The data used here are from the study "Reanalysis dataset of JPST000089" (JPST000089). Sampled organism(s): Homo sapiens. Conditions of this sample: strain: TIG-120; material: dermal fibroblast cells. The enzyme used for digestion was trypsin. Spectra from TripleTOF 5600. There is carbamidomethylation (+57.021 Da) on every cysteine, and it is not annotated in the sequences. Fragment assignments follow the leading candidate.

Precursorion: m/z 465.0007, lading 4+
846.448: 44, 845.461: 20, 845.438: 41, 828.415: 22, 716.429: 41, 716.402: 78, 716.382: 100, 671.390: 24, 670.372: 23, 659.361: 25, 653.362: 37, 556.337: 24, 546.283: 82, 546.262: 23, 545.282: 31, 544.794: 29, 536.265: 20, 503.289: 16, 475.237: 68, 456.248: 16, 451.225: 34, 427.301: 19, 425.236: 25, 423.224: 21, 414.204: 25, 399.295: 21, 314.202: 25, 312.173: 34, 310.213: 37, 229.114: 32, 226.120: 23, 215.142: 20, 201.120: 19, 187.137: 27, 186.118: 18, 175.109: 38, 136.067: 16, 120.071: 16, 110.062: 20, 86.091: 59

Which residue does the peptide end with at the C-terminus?
Arginine, i.e. R.

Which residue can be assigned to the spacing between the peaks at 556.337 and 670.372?
Measured gap 114.035 versus residue mass 114.043: a match to asparagine (N).

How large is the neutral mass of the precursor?
From (m/z − 1.00728) × 4 we get 1855.974 Da.

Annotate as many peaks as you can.
| m/z | ion |
|---|---|
| 312.17 | y2+ +HR |
| 475.24 | y3+ +Y |
| 546.28 | y4+ +A |
| 659.36 | y5+ +L |
| 716.38 | y6+ +G |
| 845.44 | y7+ +E |
| 423.22 | y7++ |
| 215.14 | b2+ +IT |
| 556.34 | b5+ +IVE |
| 670.37 | b6+ +N |
| 828.42 | y7-NH3+ |
| 414.20 | y7-H2O++ |
| 536.27 | y10-NH3++ |
| 310.21 | b3-H2O+ |
| 653.36 | b6-NH3+ |
| 456.25 | internal-IVEN |
| 846.45 | y7+ 13C |

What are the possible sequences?
ITIVENVGSVEGLAYHR (prob. 99%)

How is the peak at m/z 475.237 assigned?
Peak m/z 475.237 -> y3+: the last 3 residues (YHR), charge 1+.

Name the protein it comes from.
Prolow-density lipoprotein receptor-related protein 1 (LRP1, Q07954), residues 2276 to 2292.